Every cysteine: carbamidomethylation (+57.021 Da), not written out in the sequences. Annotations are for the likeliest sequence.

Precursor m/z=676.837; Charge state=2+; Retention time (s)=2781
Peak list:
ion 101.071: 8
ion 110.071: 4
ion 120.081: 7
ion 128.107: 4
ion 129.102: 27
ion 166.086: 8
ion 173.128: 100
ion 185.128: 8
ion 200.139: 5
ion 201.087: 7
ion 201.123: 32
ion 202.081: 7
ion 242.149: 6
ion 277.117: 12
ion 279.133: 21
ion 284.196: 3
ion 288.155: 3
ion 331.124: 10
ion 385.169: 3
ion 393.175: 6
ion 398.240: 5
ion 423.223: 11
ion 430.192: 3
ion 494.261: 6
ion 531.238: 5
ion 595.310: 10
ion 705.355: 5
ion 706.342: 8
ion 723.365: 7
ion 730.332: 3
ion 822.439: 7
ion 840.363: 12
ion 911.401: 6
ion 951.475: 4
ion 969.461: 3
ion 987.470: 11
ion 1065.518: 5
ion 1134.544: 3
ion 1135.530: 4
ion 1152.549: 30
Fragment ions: y1 at 166.086; y3 at 423.223; y4 at 494.261; y5 at 595.310; y6 at 723.365; y7 at 822.439; y8 at 951.475; y9 at 1065.518; y10 at 1152.549; b2 at 201.123; b3 at 288.155; b5 at 531.238; y2-H2O at 277.117; y6-H2O at 705.355; y6-NH3 at 706.342; y10-H2O at 1134.544; y10-NH3 at 1135.530; b4-NH3 at 385.169; a2 at 173.128; int AK at 200.139; int SN at 202.081; int SNE at 331.124; int VSNE at 430.192; immonium Q at 101.071; immonium F at 120.081
Interpretation: TVSNEVQTAKEF
Posterior probability: 99%
Not ruled out: none
Modified residues: none
Chemical formula: C58H93N15O22
Theoretical neutral mass: 1351.6620 Da
Explained intensity: 71%
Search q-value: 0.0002
Species: Homo sapiens
Order taken from the database: T1-V2, K10-E11

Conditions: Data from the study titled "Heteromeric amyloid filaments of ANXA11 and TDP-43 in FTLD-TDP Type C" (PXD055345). The specimen is from Homo sapiens. The sample: material: prefrontal cortex, sarkosyl-insoluble filament extract; clinical group: FTLD-TDP type C; extract: sarkosyl-insoluble, chymotrypsin digest; fraction: 1. Digest: chymotrypsin. Instrument: Q Exactive Plus (fragmentation by HCD).